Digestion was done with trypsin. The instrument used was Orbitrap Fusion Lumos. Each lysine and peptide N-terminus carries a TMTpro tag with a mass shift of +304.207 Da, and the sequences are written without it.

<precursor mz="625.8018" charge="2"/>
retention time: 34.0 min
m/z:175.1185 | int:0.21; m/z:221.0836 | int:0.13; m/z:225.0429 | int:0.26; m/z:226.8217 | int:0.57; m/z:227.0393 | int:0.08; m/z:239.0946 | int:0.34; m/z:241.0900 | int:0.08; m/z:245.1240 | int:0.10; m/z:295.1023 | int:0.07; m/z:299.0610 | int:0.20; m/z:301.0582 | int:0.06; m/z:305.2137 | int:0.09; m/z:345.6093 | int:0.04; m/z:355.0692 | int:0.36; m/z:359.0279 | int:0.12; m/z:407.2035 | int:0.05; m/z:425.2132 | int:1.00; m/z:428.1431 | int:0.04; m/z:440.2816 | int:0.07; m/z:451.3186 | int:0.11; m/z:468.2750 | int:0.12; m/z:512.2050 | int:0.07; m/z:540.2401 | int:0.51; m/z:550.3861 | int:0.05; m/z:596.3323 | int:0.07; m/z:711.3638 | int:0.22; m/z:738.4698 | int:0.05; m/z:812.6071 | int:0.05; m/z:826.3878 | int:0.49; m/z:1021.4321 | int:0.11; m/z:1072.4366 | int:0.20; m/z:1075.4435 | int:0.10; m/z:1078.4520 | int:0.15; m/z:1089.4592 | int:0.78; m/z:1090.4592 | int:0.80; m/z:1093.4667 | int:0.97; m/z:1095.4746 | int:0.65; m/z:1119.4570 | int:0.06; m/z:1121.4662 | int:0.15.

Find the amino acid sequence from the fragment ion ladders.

The neutral mass is 1249.589 Da for the 2+ precursor at m/z 625.8018.

Take water plus a proton (19.018) as the start and read the y series from the C-terminus:
y1 175.1185: +156.1007 = R
y3 425.2132: +250.0947 = maybe C + F, or S + Y; order not shown
y4 540.2401: +115.0269 = D
Mass difference, last y ion to MH+: 710.36 = a gap, not read here

The b-ion series, read from the N-terminus, with a start of 1.007 (one proton):
b1 468.2750: +467.2677 = Y with the terminal +304.21
b2 596.3323: +128.0573 = Q
b3 711.3638: +115.0315 = D
b4 826.3878: +115.0240 = D
Beyond the last b ion, up to the whole peptide (MH+, less water): 406.20 = a gap, not read here

Result: YQDD{250.0947}R, incomplete where a mass is shown.

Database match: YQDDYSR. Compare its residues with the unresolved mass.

YS weighs 250.095, for the gap of 250.0947.
Whole peptide: calculated 1249.590 Da, measured 1249.589.

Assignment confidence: 0.98
Explained peaks: 425.21 is y3, 540.24 is y4, 826.39 is b4, 711.36 is b3, 175.12 is y1, 468.28 is b1, 245.12 is y2-NH3, 305.21 is intact tag, 440.28 is a1, 596.33 is b2, 407.20 is y3-H2O